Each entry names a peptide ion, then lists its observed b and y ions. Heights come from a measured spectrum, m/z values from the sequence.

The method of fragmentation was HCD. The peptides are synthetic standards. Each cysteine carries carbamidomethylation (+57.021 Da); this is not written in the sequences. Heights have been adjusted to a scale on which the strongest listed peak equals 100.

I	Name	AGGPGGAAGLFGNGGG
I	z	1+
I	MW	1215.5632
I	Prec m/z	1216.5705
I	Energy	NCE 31
MZ;abundance;assignment
709.363;100;b10
468.220;98;b7
1031.490;73;y13
508.215;72;y6
539.257;64;b8
397.183;63;b6
856.431;62;b11
596.279;50;b9
283.140;40;b4
749.358;38;y9
340.162;37;b5
678.321;36;y8
1088.512;35;y14
1027.496;24;b13
913.453;21;b12
304.125;19;y4
621.299;18;y7
361.147;14;y5
1084.517;13;b14
$$$$

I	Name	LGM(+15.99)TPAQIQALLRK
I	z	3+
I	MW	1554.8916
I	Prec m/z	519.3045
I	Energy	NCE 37
MZ;abundance;assignment
728.478;100;y6
600.419;88;y5
569.359;75;y10^2+
841.562;60;y7
1137.710;44;y10
529.382;32;y4
969.620;31;y8
1040.657;26;y9
171.113;21;b2
416.298;21;y3
619.883;21;y11^2+
147.113;14;y1
419.196;13;b4
715.344;12;b7
303.214;11;y2
318.148;10;b3
520.832;9;y9^2+
485.314;7;y8^2+
587.286;7;b6
721.911;7;y13^2+
1238.758;7;y11
421.285;4;y7^2+
$$$$

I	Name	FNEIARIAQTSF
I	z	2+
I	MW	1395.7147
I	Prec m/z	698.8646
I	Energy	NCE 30
MZ;abundance;assignment
166.086;100;y1
253.118;51;y2
262.119;45;b2
1043.563;42;b9
391.161;38;b3
893.484;36;y8
915.505;29;b8
1135.611;23;y10
1006.568;21;y9
731.383;20;b6
1144.611;19;b10
822.447;14;y7
844.468;14;b7
354.166;13;y3
616.325;10;b11^2+
1231.643;9;b11
458.256;7;b8^2+
$$$$

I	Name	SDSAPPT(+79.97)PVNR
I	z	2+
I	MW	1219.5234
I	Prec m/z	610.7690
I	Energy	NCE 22
MZ;abundance;assignment
430.705;100;y7^2+
860.403;49;y7
361.135;9;b4
763.350;8;y6
466.223;7;y8^2+
290.098;6;b3
509.740;5;y9^2+
485.283;4;y4
203.066;3;b2
458.188;3;b5
931.440;2;y8
666.297;1;y5
1018.472;1;y9
$$$$

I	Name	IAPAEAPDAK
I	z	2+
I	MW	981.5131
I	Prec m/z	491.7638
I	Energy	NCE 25
MZ;abundance;assignment
399.703;100;y8^2+
798.399;11;y8
185.128;5;b2
218.150;5;y2
435.222;4;y9^2+
630.309;3;y6
701.346;3;y7
430.230;1;y4
501.267;1;y5
$$$$

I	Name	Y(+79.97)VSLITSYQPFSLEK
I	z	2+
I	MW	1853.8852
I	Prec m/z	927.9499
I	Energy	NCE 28
MZ;abundance;assignment
1199.594;100;y10
720.393;56;y6
343.105;37;b2
1312.678;36;y11
430.137;34;b3
1098.547;29;y9
543.221;18;b4
1011.515;15;y8
656.305;13;b5
476.271;11;y4
1512.794;9;y13
848.451;7;y7
1425.762;7;y12
276.155;3;y2
147.113;2;y1
389.239;2;y3
$$$$

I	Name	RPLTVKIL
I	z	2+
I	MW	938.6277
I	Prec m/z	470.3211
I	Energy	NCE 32
MZ;abundance;assignment
695.456;100;b6
567.361;60;b5
404.774;49;b7^2+
245.186;18;y2
468.293;9;b4
132.102;5;y1
808.540;5;b7
348.232;4;b6^2+
373.281;3;y3
367.245;2;b3
254.161;1;b2
$$$$